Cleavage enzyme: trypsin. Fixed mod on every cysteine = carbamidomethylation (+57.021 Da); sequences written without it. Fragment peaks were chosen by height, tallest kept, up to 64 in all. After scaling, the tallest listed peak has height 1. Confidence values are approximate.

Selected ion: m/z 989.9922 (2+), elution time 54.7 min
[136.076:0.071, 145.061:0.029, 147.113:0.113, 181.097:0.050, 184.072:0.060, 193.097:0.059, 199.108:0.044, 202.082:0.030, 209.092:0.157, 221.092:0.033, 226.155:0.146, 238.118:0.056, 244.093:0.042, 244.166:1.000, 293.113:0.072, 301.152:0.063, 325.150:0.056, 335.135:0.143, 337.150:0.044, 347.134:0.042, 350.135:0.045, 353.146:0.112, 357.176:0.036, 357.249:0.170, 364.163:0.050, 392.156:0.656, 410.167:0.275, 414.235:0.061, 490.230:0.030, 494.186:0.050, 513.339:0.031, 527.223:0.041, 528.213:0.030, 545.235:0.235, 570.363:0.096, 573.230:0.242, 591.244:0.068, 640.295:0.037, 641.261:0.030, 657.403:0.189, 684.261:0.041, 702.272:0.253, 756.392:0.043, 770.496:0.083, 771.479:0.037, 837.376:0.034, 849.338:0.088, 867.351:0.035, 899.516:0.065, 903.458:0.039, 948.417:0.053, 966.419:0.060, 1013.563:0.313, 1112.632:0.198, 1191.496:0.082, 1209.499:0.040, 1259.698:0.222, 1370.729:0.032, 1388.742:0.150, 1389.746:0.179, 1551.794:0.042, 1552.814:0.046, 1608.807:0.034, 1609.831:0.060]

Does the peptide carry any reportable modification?
Nope.

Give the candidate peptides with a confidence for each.
1. EPGSGYEFVNEISGGVIPK: 99%

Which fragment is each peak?
136.08 = imm Y | 145.06 = internal-GS | 147.11 = y1 | 184.07 = internal-GSG-H2O | 193.10 = internal-GY-CO | 199.11 = a2 | 202.08 = internal-GSG | 209.09 = b2-H2O | 221.09 = internal-GY | 226.16 = y2-H2O | 244.09 = internal-NE | 244.17 = y2 | 293.11 = internal-YE | 301.15 = internal-SGGV | 350.14 = internal-GYE | 353.15 = b4-H2O | 357.18 = internal-NEI | 357.25 = y3 | 410.17 = b5-H2O | 490.23 = internal-EFVN | 513.34 = y5 | 570.36 = y6 | 573.23 = b6-H2O | 591.24 = b6 | 702.27 = b7-H2O | 849.34 = b8-H2O | 867.35 = b8 | 899.52 = y9 | 948.42 = b9-H2O | 966.42 = b9 | 1013.56 = y10 | 1112.63 = y11 | 1191.50 = b11-H2O | 1209.50 = b11 | 1259.70 = y12 | 1370.73 = y13-H2O | 1388.74 = y13 | 1389.75 = y13 iso1 | 1551.79 = y14